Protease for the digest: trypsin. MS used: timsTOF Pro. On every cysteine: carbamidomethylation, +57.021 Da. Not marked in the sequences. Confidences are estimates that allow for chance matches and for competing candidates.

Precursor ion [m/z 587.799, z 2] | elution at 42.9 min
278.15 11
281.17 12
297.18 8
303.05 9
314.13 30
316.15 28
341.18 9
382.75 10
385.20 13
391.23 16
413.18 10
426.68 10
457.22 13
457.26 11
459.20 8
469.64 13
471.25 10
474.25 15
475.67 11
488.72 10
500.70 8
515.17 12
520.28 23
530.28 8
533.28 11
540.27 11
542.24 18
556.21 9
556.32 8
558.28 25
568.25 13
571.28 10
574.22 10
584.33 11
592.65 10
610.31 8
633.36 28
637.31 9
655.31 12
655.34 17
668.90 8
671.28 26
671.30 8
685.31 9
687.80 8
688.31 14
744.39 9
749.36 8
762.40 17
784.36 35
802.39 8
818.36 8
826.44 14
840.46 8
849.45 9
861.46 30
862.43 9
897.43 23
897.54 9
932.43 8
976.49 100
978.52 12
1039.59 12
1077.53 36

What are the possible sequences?
PTDVELEIMK
Estimated confidence: confident

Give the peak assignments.
278.15 → y2
314.13 → b3
316.15 → int(TDV)
391.23 → y3
457.22 → int(DVEL)
520.28 → y4
530.28 → y9-H2O^2
542.24 → b5
633.36 → y5
637.31 → b6-H2O
655.31 → b6
744.39 → y6-H2O
762.40 → y6
784.36 → b7
861.46 → y7
897.43 → b8
976.49 → y8
1077.53 → y9

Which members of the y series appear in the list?
y2, y3, y4, y5, y6, y7, y8 and y9.

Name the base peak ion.
The ion observed at m/z 976.49 is y8. It represents the last 8 residues (DVELEIMK), charge 1+.